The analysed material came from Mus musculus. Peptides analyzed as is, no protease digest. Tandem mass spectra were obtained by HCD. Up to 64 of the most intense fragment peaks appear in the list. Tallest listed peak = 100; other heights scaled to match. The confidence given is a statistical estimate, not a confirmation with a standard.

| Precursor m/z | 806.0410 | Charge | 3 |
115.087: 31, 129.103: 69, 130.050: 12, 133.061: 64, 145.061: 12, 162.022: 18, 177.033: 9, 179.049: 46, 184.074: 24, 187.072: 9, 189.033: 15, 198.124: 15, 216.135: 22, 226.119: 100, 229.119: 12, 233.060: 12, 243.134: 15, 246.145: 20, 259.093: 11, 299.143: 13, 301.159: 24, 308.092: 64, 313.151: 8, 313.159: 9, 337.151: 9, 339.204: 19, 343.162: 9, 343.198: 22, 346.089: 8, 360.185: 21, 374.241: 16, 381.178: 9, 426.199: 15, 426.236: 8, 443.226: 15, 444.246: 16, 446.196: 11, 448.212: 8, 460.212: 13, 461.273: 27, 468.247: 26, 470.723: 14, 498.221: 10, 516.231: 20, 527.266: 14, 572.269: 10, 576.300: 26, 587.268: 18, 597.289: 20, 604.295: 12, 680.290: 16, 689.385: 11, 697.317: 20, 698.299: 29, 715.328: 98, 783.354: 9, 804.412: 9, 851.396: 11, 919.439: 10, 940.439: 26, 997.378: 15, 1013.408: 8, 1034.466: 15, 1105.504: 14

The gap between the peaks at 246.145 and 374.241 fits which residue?
Here the gap is 128.096, a match for lysine (K) with its residue mass of 128.095.

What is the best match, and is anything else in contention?
[Acetyl]-TEKDAQPQLEEADDDLDSKLN
Confidence in the match: 0.99

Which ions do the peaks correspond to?
715.328: b6 | 133.061: y1 | 698.299: b6-NH3 | 461.273: y4 | 940.439: b8 | 468.247: int(PQLE) | 576.300: y5 | 597.289: int(PQLEE) | 516.231: b4 | 697.317: b6-H2O | 246.145: y2 | 339.204: int(PQL) | 587.268: b5 | 374.241: y3 | 444.246: y4-NH3 | 1034.466: y9 | 443.226: int(KDAQ) | 470.723: b8++ | 527.266: b9++ | 1105.504: y10 | 229.119: y2-NH3 | 689.385: y6 | 851.396: y15++ | 498.221: b4-H2O | 919.439: y8 | 804.412: y7 | 346.089: int(DDD)

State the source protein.
Rho GDP-dissociation inhibitor 2 (Arhgdib, Q61599), residues 2 to 22.